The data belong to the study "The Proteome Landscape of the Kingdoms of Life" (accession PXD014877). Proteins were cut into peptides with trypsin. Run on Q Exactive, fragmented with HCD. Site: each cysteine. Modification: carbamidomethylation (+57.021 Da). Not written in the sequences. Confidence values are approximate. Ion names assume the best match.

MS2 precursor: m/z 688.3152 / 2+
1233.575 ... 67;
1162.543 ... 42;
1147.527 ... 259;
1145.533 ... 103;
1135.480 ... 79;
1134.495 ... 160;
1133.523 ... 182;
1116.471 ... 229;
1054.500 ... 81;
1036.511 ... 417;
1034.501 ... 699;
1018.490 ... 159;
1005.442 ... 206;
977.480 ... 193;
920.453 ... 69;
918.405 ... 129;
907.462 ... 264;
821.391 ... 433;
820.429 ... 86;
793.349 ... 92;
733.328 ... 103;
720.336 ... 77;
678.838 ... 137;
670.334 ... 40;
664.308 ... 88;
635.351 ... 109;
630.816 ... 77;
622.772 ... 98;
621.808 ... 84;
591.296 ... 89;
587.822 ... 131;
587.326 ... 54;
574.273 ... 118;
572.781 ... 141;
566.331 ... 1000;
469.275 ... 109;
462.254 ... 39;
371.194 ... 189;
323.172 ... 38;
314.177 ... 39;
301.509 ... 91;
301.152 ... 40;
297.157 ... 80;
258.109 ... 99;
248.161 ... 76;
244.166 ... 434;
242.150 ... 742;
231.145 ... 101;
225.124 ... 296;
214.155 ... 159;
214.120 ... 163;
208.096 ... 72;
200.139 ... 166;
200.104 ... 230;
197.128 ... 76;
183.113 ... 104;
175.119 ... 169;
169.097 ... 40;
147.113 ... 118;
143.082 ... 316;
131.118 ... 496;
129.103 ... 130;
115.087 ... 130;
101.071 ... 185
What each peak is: y1 147.113, y2 244.166, y5 469.275, y6 566.331, y7 733.328, y9 918.405, y10 1005.442, y11 1134.495, b2 242.150, b3 371.194, y1-18 129.103, y7-98 635.351, y9-98 820.429, y10-98 907.462, y11-98 1036.511, y11-18 1116.471, y12-18^2 622.772, b2-17 225.124, b11-98 1034.501, a2 214.155, int(AP) 169.097, int(QE) 258.109, int(PPGA) 323.172, Imm-Q 101.071
Rank 1: LQESGQS(+79.97)PPGAPK
Certainty: 99%
Modified residues: phosphorylation on S7 | Formula: C55H91N16O23P | Calculated mass: 1374.6181 Da | Precursor error: -1.6 ppm | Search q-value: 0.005 | From protein: Protein transport protein Sec31A (SEC31B, A0A8V0ZFZ7) | Position in protein: 1078-1090 | Taxon: Gallus gallus | Neutral mass: 1374.616 Da